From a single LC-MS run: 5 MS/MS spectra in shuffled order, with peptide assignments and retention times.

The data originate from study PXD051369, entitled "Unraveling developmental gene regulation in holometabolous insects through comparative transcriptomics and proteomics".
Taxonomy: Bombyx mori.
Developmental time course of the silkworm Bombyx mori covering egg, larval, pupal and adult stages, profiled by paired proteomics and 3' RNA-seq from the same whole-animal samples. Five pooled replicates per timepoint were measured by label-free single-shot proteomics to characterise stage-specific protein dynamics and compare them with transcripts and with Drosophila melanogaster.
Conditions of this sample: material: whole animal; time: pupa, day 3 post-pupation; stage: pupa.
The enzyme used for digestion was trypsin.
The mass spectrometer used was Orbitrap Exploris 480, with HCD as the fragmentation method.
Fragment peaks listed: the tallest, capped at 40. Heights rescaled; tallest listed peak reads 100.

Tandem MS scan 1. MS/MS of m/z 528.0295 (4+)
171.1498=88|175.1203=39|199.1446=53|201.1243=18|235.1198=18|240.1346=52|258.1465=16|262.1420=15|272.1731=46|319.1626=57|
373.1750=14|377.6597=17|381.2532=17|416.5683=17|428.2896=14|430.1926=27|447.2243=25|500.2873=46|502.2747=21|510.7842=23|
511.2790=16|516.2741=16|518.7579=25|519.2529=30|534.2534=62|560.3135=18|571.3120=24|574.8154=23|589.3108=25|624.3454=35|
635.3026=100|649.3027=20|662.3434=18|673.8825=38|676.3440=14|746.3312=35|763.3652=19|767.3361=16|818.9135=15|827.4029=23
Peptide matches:
- VVEKN[Deamidated]SKPHVQVQTSQGDK - 95%
Labelled peaks: a2 171.1498 | b2 199.1446 | internal PH 235.1198 | internal EK-H2O 240.1346 | internal EK 258.1465 | y2 262.1420 | y3 319.1626 | y7-H2O^2 373.1750 | b11^3 416.5683 | y4-NH3 430.1926 | y4 447.2243 | b9-NH3^2 502.2747 | b9^2 510.7842 | y5 534.2534 | b10^2 560.3135 | b5 571.3120 | b11^2 624.3454 | y6 635.3026 | y12^2 662.3434 | b12^2 673.8825 | y7-NH3 746.3312 | y7 763.3652 | y15-NH3^2 818.9135 | y15^2 827.4029
RT (min): 27.4

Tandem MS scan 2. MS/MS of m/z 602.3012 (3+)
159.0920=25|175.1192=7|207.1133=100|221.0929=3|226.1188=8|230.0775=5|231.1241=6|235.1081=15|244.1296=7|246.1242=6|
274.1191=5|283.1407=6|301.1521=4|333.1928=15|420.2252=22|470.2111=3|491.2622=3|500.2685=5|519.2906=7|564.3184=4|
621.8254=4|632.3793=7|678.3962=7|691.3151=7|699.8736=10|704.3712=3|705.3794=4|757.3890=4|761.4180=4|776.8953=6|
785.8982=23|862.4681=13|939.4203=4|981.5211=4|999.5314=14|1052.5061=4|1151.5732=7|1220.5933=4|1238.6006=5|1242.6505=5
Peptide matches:
- AYGDGVDKHTELVSWK - 99%
Labelled peaks: Imm-W 159.0920 | a2 207.1133 | internal YG 221.0929 | internal GDG 230.0775 | b2 235.1081 | internal DK 244.1296 | b3-H2O 274.1191 | y2 333.1928 | y3 420.2252 | y8-H2O^2 491.2622 | y8^2 500.2685 | y4 519.2906 | y9^2 564.3184 | y10^2 621.8254 | y5 632.3793 | y12^2 699.8736 | y13^2 757.3890 | y6 761.4180 | y14-H2O^2 776.8953 | y14^2 785.8982 | y7 862.4681 | y8-H2O 981.5211 | y8 999.5314 | y10 1242.6505
RT (min): 66.2

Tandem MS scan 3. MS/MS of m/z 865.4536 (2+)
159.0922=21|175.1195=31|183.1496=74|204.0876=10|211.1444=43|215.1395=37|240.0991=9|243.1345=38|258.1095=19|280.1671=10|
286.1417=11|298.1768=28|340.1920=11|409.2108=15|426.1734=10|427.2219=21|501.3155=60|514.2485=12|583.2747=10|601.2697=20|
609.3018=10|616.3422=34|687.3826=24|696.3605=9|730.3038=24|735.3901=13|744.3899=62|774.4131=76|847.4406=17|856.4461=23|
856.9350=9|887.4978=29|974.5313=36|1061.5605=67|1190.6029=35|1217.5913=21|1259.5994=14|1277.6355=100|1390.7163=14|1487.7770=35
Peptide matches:
- IEPLSESSISAN[Deamidated]GLGVR - 99%
Labelled peaks: y1 175.1195 | internal PL-CO 183.1496 | internal PL 211.1444 | a2 215.1395 | b2 243.1345 | internal PLS-H2O 280.1671 | internal N[Deamidated]GL 286.1417 | internal PLS 298.1768 | internal EPLS 427.2219 | y5 501.3155 | internal PLSES 514.2485 | y6 616.3422 | y7 687.3826 | y15-H2O^2 735.3901 | y15^2 744.3899 | y8 774.4131 | prec-H2O^2 856.4461 | prec-NH3^2 856.9350 | y9 887.4978 | y10 974.5313 | y11 1061.5605 | y12 1190.6029 | y13 1277.6355 | y14 1390.7163 | y15 1487.7770
RT (min): 85.2

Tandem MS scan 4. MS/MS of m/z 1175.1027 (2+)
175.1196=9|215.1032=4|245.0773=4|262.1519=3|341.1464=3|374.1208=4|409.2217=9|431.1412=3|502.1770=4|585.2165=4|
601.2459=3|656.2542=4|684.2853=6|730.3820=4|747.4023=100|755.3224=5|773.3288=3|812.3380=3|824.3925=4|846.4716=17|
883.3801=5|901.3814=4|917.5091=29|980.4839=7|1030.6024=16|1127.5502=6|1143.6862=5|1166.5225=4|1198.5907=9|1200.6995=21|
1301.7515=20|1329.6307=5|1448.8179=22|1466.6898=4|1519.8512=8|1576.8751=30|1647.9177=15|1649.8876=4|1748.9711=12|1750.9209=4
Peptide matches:
- VDEEGATAGAFTGLIAVPTSSLSR - 99%
Labelled peaks: y1 175.1196 | b2 215.1032 | internal DE 245.0773 | y2 262.1519 | internal DEE 374.1208 | internal DEEG 431.1412 | b6 601.2459 | b7-H2O 684.2853 | y7-NH3 730.3820 | y7 747.4023 | b8-H2O 755.3224 | b8 773.3288 | b9-H2O 812.3380 | y8 846.4716 | b10-H2O 883.3801 | y9 917.5091 | y10 1030.6024 | y11 1143.6862 | y12 1200.6995 | y13 1301.7515 | y14 1448.8179 | y15 1519.8512 | y16 1576.8751 | y17 1647.9177 | y18 1748.9711
RT (min): 108.5

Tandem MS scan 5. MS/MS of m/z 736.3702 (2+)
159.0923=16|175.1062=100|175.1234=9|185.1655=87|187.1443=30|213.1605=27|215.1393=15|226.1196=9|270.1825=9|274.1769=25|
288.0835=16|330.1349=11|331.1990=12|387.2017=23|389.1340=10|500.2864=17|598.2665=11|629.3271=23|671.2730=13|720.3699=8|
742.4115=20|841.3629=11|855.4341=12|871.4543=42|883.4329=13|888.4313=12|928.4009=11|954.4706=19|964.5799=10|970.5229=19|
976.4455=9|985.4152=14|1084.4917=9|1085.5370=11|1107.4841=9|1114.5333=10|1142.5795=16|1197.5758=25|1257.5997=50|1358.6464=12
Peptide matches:
- ITN[Deamidated]GDVEIELPDR - 99%
Labelled peaks: a2 187.1443 | b2 215.1393 | internal N[Deamidated]GD 288.0835 | y3 387.2017 | internal TN[Deamidated]GD 389.1340 | y4 500.2864 | y5 629.3271 | y6 742.4115 | y7 871.4543 | y8 970.5229 | b10 1085.5370 | y10 1142.5795 | y11 1257.5997 | y12 1358.6464
RT (min): 79.9